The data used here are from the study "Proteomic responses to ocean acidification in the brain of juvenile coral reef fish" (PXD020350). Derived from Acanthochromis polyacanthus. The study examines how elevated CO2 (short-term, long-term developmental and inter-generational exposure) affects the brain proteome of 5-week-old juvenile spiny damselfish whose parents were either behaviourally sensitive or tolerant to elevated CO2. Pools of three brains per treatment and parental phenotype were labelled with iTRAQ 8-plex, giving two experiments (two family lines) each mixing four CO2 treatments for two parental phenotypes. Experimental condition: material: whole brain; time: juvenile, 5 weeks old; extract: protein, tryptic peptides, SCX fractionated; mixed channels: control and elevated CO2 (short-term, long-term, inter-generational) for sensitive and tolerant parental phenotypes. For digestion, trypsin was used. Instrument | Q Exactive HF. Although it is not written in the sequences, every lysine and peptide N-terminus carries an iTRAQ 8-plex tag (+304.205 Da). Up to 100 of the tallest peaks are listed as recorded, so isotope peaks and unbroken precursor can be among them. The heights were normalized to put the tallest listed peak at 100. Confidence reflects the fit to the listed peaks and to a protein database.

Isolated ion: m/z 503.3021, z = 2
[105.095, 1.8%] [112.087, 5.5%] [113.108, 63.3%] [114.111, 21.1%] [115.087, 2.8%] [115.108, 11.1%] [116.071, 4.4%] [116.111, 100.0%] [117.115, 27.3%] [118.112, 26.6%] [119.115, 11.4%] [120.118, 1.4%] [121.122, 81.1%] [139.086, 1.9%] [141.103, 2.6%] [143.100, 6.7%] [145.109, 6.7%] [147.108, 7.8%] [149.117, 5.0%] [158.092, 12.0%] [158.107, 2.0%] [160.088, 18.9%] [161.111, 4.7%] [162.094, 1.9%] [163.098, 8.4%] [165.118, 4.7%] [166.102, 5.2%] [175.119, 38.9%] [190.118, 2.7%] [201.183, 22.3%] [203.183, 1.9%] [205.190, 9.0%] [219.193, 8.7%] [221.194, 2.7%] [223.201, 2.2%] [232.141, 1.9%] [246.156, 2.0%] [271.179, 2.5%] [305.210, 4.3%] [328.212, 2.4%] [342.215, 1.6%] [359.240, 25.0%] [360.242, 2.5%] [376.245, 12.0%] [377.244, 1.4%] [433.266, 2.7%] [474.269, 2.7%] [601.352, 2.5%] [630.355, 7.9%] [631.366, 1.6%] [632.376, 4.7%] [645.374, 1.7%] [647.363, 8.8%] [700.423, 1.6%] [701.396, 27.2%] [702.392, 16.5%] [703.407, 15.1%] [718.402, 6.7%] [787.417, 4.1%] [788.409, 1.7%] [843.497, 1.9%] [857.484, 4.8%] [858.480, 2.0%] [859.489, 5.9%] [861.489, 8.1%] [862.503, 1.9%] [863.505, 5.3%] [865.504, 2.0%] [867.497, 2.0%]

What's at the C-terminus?
Residue: arginine (R).

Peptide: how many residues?
7 residues.

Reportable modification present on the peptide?
No reportable modification.

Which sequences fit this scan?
{"AGVDAIR": "very high"}

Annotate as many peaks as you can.
| m/z | ion |
|---|---|
| 112.09 | imm(R-NH3) |
| 113.11 | reporter |
| 114.11 | reporter |
| 115.11 | reporter |
| 116.11 | reporter |
| 117.12 | reporter |
| 118.11 | reporter |
| 119.12 | reporter |
| 120.12 | reporter |
| 121.12 | reporter |
| 158.09 | y(1)-NH3 |
| 175.12 | y(1) |
| 271.18 | y(2)-NH3 |
| 305.21 | cleaved tag |
| 342.22 | y(3)-NH3 |
| 359.24 | y(3) |
| 360.24 | y(3) M+1 |
| 376.25 | b(1) |
| 433.27 | b(2) |
| 474.27 | y(4) |
| 630.36 | y(6) |
| 647.36 | b(4) |
| 718.40 | b(5) |

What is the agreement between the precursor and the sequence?
The error is -2.5 ppm relative to the theoretical m/z of 503.3034.

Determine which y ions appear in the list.
y1, y3, y4 and y6.